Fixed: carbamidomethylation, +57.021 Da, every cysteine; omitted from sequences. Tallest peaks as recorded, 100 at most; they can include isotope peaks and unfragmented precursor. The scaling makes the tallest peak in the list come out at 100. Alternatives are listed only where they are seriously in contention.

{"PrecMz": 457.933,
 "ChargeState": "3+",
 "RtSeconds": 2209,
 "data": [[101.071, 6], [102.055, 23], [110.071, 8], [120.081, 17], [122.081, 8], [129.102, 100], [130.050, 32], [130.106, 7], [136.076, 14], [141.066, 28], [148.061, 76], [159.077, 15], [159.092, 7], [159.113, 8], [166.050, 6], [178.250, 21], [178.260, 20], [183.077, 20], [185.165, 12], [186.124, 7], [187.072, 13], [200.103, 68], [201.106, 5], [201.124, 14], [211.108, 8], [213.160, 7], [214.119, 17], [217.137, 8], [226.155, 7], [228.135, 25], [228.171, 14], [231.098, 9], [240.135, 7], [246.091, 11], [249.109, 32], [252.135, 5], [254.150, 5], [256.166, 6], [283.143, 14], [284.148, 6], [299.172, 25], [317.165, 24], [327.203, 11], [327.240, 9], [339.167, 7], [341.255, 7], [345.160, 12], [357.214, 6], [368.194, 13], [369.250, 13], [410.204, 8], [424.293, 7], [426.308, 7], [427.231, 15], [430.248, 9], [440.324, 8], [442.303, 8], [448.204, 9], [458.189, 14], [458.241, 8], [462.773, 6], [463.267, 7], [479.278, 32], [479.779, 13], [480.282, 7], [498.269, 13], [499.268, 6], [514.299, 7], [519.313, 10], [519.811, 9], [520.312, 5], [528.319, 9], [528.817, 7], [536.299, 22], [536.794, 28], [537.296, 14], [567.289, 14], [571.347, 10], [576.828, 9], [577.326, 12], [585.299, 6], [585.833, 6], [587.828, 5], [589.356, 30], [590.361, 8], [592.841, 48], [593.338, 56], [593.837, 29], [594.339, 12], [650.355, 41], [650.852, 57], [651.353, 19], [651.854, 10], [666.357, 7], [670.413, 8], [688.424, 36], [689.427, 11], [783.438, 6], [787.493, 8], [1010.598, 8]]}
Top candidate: AQVQASVVKVLTE
Chance of being right: 99%
Modified residues: none
Chemical formula: C60H106N16O20
Monoisotopic mass: 1370.7769 Da
Share of listed intensity explained: 34%
Protein: Treacle protein (TCOF1, Q13428)
Location: 1309-1321
Species: Homo sapiens
Marked peaks: 148.06 -> y1 | 200.10 -> b2 | 688.42 -> y6 | 130.05 -> y1-H2O | 249.11 -> y2 | 589.36 -> y5 | 299.17 -> b3 | 102.06 -> immonium E | 183.08 -> b2-NH3 | 427.23 -> b4 | 567.29 -> b6-H2O | 498.27 -> b5 | 689.43 -> y6 iso1 | 571.35 -> y5-H2O | 327.24 -> internal VVK | 231.10 -> y2-H2O | 442.30 -> internal KVLT | 787.49 -> y7 | 410.20 -> b4-NH3 | 670.41 -> y6-H2O | 440.32 -> internal VKVL | 590.36 -> y5 iso1 | 1010.60 -> b10 | 341.26 -> internal KVL | 666.36 -> b7-H2O | 426.31 -> internal VVKV | 101.07 -> immonium Q | 357.21 -> internal ASVV | 783.44 -> b8 | 585.30 -> b6 | 499.27 -> b5 iso1 | 201.11 -> b2 iso1

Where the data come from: Sample: Homo sapiens. Sample conditions: material: cell lysate affinity pull-down; extract: anti-HA pull-down. For digestion, Glu-C was used. Spectra were acquired by HCD fragmentation; the instrument was Orbitrap Fusion Lumos.